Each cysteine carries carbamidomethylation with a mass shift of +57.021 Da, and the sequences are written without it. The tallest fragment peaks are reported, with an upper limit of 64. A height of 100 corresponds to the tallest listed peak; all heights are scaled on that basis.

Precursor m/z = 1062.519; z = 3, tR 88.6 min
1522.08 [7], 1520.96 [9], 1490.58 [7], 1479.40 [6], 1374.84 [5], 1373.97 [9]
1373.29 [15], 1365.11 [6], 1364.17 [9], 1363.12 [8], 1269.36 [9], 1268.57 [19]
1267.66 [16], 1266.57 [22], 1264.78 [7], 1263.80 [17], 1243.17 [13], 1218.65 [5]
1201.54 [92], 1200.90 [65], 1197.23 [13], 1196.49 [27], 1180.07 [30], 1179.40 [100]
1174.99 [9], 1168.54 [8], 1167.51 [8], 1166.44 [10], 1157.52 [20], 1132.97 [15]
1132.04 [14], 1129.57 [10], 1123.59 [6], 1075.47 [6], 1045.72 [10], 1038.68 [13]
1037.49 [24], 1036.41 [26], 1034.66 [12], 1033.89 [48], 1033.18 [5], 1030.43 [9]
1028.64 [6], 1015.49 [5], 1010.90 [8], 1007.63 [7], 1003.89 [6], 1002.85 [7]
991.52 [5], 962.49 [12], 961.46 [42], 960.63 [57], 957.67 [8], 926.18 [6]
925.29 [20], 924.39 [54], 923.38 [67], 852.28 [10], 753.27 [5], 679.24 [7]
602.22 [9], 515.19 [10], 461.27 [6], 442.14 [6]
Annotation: 461.27 is y4; 679.24 is y6 +FA; 923.38 is y8 +PF; 1036.41 is y9 +L; 442.14 is b5; 753.27 is b8 +PDV; 852.28 is b9 +V; 1490.58 is b14; 960.63 is b18 2+; 1010.90 is b19 2+ +T; 1075.47 is b20 2+ +E; 1132.04 is b21 2+ +L; 1363.12 is b25 2+; 515.19 is y5-NH3; 1266.57 is y11 or y22 2+
Leading candidate: GLN[Deamidated]GVPDVVECSYVESNVTELPFFASQVK
Estimated confidence: 80%

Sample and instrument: Untargeted LC-MS runs of samples labelled Opuntia (prickly pear cactus), in two groups coded E and EndoR that were acquired on different occasions. Proteins were proteolysed with trypsin. Method used for fragmentation: CID. Fragment masses are of low resolution, good to about 0.5 m/z.